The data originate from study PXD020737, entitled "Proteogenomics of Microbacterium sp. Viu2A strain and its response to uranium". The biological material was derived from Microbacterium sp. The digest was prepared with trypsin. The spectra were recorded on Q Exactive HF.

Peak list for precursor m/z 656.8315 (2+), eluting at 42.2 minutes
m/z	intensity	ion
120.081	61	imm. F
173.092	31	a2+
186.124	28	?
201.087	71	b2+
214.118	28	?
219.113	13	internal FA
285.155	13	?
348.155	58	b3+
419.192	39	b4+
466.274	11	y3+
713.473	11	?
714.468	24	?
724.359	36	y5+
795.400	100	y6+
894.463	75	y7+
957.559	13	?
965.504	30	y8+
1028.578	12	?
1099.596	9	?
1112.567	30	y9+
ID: AEFAVAEEYRK
Confidence: secure
PTMs: none | Chemical formula: C59H89N15O19 | Calculated mass: 1311.6459 Da | Bonds covered: 6 of 10 | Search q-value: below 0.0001 | Residues whose order the peaks leave open: A1-E2, Y9-K11